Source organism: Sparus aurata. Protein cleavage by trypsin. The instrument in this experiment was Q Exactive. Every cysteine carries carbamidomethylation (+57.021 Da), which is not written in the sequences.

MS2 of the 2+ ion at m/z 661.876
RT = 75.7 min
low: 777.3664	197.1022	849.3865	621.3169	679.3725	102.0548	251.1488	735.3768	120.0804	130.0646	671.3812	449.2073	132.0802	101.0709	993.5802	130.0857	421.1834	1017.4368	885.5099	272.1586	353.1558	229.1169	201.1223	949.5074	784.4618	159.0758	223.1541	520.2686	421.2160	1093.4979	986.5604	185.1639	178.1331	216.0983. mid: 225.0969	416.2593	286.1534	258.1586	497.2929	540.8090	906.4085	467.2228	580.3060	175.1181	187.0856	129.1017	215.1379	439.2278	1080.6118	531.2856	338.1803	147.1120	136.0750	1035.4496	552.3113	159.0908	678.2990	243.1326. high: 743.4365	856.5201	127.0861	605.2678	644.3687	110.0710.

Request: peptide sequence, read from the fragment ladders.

Precursor at m/z 661.876 and 2+, hence neutral mass 1321.737 Da.

y series read C-terminus first; origin at water plus a proton (19.018):
y1 175.1181: +156.1003 = R
y3 416.2593: +241.1412 = a gap that could be L/I + Q
y4 531.2856: +115.0263 = D
y5 644.3687: +113.0831 = L/I
y6 743.4365: +99.0678 = V
y7 856.5201: +113.0836 = L/I
y8 993.5802: +137.0601 = H
y9 1080.6118: +87.0316 = S
Whole peptide (MH+) minus the last y ion: 242.13 = a gap that could be E + L/I, or K + N

b ladder, read from the N-terminal end, beginning with a proton (1.007):
b2 243.1326: +242.1253 = a gap that could be E + L/I, or K + N
b4 467.2228: +224.0902 = a gap that could be H + S
b5 580.3060: +113.0832 = L/I
b6 679.3725: +99.0665 = V

What the steps support is [242.1253 Da]SHLVLD[241.1412 Da]R; they leave the rest open. Any L could be I.

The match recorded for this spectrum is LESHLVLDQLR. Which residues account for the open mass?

LE accounts for the 242.1253 gap (calc. 242.127).
QL accounts for the 241.1412 gap (calc. 241.143).
Its calculated mass is 1321.735 Da, and the precursor gives 1321.737.

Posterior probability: 99%
Fragment ions: 175.1181 y1 +R | 416.2593 y3 +QL | 531.2856 y4 +D | 644.3687 y5 +L | 743.4365 y6 +V | 856.5201 y7 +L | 993.5802 y8 +H | 497.2929 y8^2 | 1080.6118 y9 +S | 540.8090 y9^2 | 243.1326 b2 +LE | 467.2228 b4 +SH | 580.3060 b5 +L | 679.3725 b6 +V | 449.2073 b4-H2O | 215.1379 a2 | 439.2278 a4 | 552.3113 a5 | 197.1022 int(SH-CO) | 201.1223 int(LD-CO) | 223.1541 int(HL-CO) | 225.0969 int(SH) | 229.1169 int(LD) | 251.1488 int(HL) | 338.1803 int(SHL) | 101.0709 Imm-Q | 102.0548 Imm-E | 110.0710 Imm-H
Another precursor seems to contribute: HNTPPMVLDDELTASSQK (3+, m/z 661.65): 147.1120 y1 | 353.1558 b3 | 520.2686 y5 | 621.3169 y6 | 678.2990 b6 | 777.3664 b7 | 1093.4979 y10